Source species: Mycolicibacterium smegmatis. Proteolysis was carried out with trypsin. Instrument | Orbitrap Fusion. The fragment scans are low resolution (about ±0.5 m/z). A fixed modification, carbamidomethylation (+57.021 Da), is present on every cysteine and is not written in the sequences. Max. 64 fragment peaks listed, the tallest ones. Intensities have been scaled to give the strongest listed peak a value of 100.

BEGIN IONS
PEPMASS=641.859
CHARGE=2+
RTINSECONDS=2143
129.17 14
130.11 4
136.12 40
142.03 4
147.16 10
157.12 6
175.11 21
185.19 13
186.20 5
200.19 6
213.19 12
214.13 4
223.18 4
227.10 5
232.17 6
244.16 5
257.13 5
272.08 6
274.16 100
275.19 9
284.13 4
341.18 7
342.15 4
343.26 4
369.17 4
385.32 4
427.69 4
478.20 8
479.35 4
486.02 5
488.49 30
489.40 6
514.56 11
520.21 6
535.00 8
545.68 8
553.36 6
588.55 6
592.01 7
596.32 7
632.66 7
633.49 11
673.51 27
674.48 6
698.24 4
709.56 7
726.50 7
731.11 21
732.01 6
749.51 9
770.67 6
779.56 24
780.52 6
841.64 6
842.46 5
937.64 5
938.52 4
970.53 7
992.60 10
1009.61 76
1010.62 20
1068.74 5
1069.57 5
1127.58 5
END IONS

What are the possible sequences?
RVEELVPADVR
Probability: 99%

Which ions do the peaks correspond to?
274.16 y2 | 1009.61 b9 | 175.11 y1 | 1010.62 b9 isotope | 129.17 a1 | 514.56 y9(2+) or b4 | 992.60 b9-NH3 | 709.56 b6-NH3 | 726.50 b6 | 157.12 y1-H2O | 257.13 y2-NH3

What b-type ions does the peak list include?
b6 and b9.

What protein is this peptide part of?
Bifunctional glutamine synthetase adenylyltransferase/adenylyl-removing enzyme (glnE, A0R082), residues 347 to 357.

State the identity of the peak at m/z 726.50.
Identity of m/z 726.50: b6 - the first 6 residues (RVEELV), charge 1+.

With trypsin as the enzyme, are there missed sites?
Yes: after R1 (1 in all).